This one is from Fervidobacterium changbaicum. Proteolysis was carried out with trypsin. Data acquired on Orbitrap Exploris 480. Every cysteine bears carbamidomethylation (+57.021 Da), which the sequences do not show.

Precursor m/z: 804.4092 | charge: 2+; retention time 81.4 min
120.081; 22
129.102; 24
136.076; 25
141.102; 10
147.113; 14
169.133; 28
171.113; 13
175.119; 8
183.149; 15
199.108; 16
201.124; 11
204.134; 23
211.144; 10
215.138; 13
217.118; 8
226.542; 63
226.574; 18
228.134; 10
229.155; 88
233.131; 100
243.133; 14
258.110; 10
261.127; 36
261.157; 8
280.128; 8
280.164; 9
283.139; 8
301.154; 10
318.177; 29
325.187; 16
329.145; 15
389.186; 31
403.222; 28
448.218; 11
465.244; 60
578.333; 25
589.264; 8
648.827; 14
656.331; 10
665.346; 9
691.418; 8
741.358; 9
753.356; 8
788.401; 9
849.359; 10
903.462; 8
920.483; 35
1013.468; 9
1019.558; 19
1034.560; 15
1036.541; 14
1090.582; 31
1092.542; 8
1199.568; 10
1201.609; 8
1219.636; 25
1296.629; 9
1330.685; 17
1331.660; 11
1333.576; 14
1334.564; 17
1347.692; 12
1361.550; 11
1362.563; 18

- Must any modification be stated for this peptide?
  Modified: yes (oxidation on M1).

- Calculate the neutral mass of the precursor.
  With 1.00728 as the proton mass, (m/z − 1.00728) × 2 = 1606.804 Da.

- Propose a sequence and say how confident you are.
  M[Oxidation]LQEAVDNLIFNGK
Probability: 99%

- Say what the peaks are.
  y1 at 147.11, y2 at 204.13, y3 at 318.18, y4 at 465.24, y5 at 578.33, y6 at 691.42, y8 at 920.48, y9 at 1019.56, y10 at 1090.58, y11 at 1219.64, y12 at 1347.69, b2 at 261.13, b3 at 389.19, b5 at 589.26, y1-H2O at 129.10, y3-NH3 at 301.15, y4-NH3 at 448.22, y8-NH3 at 903.46, y11-H2O at 1201.61, y12-H2O^2 at 665.35, b3-CH4SO at 325.19, b9-NH3 at 1013.47, a2 at 233.13, int AV at 171.11, int NL at 228.13, int QE at 258.11, int QEA at 329.15, F immonium at 120.08

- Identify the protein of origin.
  DNA-directed RNA polymerase subunit beta' (rpoC, A0ABX5QT54), residues 581 to 594.

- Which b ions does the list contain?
  b2, b3 and b5.